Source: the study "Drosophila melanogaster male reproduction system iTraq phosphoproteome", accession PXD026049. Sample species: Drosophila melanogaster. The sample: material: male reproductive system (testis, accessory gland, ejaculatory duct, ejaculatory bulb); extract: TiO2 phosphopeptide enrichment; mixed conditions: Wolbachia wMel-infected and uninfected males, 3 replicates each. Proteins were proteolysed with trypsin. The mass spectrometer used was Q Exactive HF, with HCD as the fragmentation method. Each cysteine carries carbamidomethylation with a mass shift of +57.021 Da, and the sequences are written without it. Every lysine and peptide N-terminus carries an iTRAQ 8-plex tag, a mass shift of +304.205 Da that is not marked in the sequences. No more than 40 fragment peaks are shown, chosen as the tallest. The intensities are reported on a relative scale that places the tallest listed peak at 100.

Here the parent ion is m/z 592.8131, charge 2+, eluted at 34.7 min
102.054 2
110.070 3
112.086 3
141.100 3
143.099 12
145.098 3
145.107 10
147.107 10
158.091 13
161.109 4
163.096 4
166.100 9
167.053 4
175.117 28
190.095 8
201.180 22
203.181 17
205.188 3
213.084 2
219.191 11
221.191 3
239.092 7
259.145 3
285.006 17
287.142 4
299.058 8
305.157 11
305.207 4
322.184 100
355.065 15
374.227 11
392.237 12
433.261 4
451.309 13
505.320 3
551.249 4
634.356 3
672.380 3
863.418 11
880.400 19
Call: SIENDFR 95%
Chemical formula: C44[13C]7H81N14[15N]O17
Calculated monoisotopic mass: 1183.6140 Da
Error: -2.0 ppm
Intensity explained: 46%
Bonds covered: 5 of 6
Observed mass: 1183.612 Da
Stretches of unproven order: N4-D5
Fragment ions:
102.054: E immonium
112.086: R-17 immonium
158.091: y1-17
175.117: y1
305.157: y2-17
305.207: tag ion
322.184: y2
392.237: b1
505.320: b2
551.249: y4
634.356: b3
863.418: b5